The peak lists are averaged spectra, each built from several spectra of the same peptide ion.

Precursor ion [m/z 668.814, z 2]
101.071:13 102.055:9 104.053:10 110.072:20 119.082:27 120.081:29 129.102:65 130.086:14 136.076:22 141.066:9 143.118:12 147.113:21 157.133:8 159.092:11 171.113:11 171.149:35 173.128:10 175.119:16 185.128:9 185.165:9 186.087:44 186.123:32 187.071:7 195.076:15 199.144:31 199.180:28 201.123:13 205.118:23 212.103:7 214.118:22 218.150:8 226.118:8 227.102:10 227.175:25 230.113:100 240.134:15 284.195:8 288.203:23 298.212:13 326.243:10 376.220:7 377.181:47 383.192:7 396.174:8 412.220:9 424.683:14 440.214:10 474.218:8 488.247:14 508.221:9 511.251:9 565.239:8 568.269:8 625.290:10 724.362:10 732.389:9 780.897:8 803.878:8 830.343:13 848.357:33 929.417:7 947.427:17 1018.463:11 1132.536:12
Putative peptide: TQFMGPEGVANVS
Conf.: secure, 99%
Could also be: none found
Mods: none
Elemental formula: C57H89N15O20S
Intensity explained: 32%
Backbone bonds with an ion: 8 of 12
Species: Escherichia coli
Order not shown by the fragments: T1-Q2, P6-G8, V12-S13
Peak labels:
101.071 13 imm Q
102.055 9 imm E
104.053 10 imm M
110.072 20 unknown
119.082 27 unknown
120.081 29 imm F
129.102 65 unknown
130.086 14 unknown
136.076 22 unknown
141.066 9 unknown
143.118 12 unknown
147.113 21 unknown
157.133 8 unknown
159.092 11 unknown
171.113 11 unknown
171.149 35 unknown
173.128 10 unknown
175.119 16 unknown
185.128 9 unknown
185.165 9 unknown
186.087 44 unknown
186.123 32 unknown
187.071 7 unknown
195.076 15 unknown
199.144 31 unknown
199.180 28 unknown
201.123 13 unknown
205.118 23 y(2)
212.103 7 b(2)-H2O
214.118 22 unknown
218.150 8 unknown
226.118 8 unknown
227.102 10 unknown
227.175 25 unknown
230.113 100 b(2)
240.134 15 unknown
284.195 8 unknown
288.203 23 unknown
298.212 13 unknown
326.243 10 unknown
376.220 7 unknown
377.181 47 b(3)
383.192 7 internal PEGV
396.174 8 unknown
412.220 9 unknown
424.683 14 unknown
440.214 10 unknown
474.218 8 unknown
488.247 14 unknown
508.221 9 b(4)
511.251 9 unknown
565.239 8 b(5)
568.269 8 internal PEGVAN
625.290 10 unknown
724.362 10 unknown
732.389 9 unknown
780.897 8 unknown
803.878 8 unknown
830.343 13 b(8)-H2O
848.357 33 b(8)
929.417 7 b(9)-H2O
947.427 17 b(9)
1018.463 11 b(10)
1132.536 12 unknown

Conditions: Derived from Escherichia coli. Dissociation method: HCD.